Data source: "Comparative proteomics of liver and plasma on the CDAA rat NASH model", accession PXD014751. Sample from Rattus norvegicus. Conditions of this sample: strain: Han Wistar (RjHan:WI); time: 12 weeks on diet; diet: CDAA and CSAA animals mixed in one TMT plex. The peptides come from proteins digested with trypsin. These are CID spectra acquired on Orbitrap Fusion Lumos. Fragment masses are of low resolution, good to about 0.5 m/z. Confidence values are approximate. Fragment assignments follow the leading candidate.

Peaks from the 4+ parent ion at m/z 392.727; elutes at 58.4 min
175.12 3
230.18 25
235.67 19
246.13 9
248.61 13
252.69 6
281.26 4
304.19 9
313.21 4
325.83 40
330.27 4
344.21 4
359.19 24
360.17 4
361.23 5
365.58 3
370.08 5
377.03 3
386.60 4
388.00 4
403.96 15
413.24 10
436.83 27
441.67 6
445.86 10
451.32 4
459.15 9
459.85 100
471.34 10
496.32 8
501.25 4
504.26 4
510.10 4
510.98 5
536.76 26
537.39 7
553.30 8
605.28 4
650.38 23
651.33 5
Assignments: 175.12 is y(1) +R, 246.13 is y(2) +A, 359.19 is y(3) +L, 496.32 is y(4) +H, 248.61 is y(4)(2+), 553.30 is y(5) +G, 650.38 is y(6) +P, 325.83 is y(6)(2+), 344.21 is b(1) +[+229.1629]-N, 459.85 is b(4)(2+) +C[+57.0215]GK[+229.1629], 536.76 is b(6)(2+) +PG, 605.28 is b(7)(2+) +H, 403.96 is b(7)(3+), 360.17 is y(3) isotope, 651.33 is y(6) isotope
Top hit: [+229.1629]-NC[+57.0215]GK[+229.1629]PGHLAR
Reliability: 0.99
Cleavages seen: 7 of 9
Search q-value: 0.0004
Cleavage: one end was not made by the enzyme
Residues the ladder does not order: C2-K4